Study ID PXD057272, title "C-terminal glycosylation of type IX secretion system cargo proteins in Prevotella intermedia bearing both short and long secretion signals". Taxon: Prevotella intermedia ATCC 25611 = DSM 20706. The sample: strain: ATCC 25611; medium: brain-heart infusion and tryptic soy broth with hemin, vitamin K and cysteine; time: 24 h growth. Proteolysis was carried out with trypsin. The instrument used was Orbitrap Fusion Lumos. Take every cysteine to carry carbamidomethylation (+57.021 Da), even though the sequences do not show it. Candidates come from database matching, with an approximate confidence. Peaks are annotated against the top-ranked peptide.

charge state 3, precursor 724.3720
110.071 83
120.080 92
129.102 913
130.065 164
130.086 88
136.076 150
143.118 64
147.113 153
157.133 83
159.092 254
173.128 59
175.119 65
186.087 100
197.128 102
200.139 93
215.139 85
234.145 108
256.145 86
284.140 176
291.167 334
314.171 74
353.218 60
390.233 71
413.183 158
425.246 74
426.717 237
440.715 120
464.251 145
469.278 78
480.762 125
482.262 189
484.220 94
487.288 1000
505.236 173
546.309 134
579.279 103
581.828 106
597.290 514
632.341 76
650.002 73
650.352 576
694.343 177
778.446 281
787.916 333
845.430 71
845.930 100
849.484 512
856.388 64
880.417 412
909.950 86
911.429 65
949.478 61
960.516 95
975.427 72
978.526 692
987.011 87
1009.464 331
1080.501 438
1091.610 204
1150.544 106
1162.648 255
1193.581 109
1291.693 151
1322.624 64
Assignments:
| m/z | ion |
|---|---|
| 129.102 | y1-H2O+ |
| 130.086 | y1-NH3+ |
| 136.076 | imm Y |
| 147.113 | y1+ |
| 159.092 | imm W |
| 197.128 | a2+ |
| 200.139 | internal AK |
| 234.145 | y2+ |
| 256.145 | internal PW-CO |
| 284.140 | internal PW |
| 291.167 | y3+ |
| 314.171 | internal EAI |
| 353.218 | b3+ |
| 390.233 | y4+ |
| 413.183 | internal PWE |
| 425.246 | y8++ |
| 440.715 | b7++ |
| 464.251 | b4-H2O+ |
| 469.278 | y5-H2O+ |
| 480.762 | y9-H2O++ |
| 482.262 | b4+ |
| 484.220 | internal PWEA |
| 487.288 | y5+ |
| 505.236 | b8++ |
| 546.309 | y10++ |
| 579.279 | b5-H2O+ |
| 581.828 | y11++ |
| 597.290 | b5+ |
| 632.341 | y6-H2O+ |
| 650.352 | y6+ |
| 694.343 | b6+ |
| 778.446 | y7+ |
| 787.916 | y14++ |
| 845.430 | y15++ |
| 845.930 | y15++ iso1 |
| 849.484 | y8+ |
| 880.417 | b7+ |
| 909.950 | y16++ |
| 960.516 | y9-H2O+ |
| 978.526 | y9+ |
| 1009.464 | b8+ |
| 1080.501 | b9+ |
| 1091.610 | y10+ |
| 1162.648 | y11+ |
| 1193.581 | b10+ |
| 1291.693 | y12+ |
| 1322.624 | b11+ |
Proposed peptides:
- [-17.0265]-QLKEDPWEAIEAKYPVGSK [99%]
Precursor mass error: -0.2 ppm | Backbone bonds with an ion: 16 of 18 | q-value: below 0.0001 | Measured neutral mass: 2170.094 Da | Residues the ladder does not order: Q1-K3